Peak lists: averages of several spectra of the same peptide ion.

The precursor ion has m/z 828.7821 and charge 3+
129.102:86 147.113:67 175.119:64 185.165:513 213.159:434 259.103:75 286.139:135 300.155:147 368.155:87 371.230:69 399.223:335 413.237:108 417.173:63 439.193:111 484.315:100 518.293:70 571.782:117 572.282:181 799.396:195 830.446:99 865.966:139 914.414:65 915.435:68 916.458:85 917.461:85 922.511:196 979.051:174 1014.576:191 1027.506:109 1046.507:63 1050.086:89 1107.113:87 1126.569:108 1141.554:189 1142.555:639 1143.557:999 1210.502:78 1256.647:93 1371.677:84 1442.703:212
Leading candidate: AGAAN[Deamidated]AALLAAQILATHDKELHQR (0.90)
Modified residues: deamidation on N5
Chemical formula: C107H178N34O34
Theoretical neutral mass: 2483.3245 Da
Intensity explained: 17%
Taxon: Escherichia coli
Fragment annotation:
129.102 86 none
147.113 67 none
175.119 64 y1
185.165 513 none
213.159 434 none
259.103 75 none
286.139 135 none
300.155 147 none
368.155 87 b5-H2O
371.230 69 none
399.223 335 none
413.237 108 none
417.173 63 none
439.193 111 b6-H2O
484.315 100 none
518.293 70 none
571.782 117 none
572.282 181 none
799.396 195 none
830.446 99 y14^2
865.966 139 y15^2
914.414 65 none
915.435 68 none
916.458 85 none
917.461 85 none
922.511 196 y16^2
979.051 174 y17^2
1014.576 191 y18^2
1027.506 109 none
1046.507 63 none
1050.086 89 y19^2
1107.113 87 none
1126.569 108 none
1141.554 189 none
1142.555 639 none
1143.557 999 none
1210.502 78 none
1256.647 93 none
1371.677 84 none
1442.703 212 none

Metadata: The material is from Escherichia coli. The data were collected using HCD fragmentation.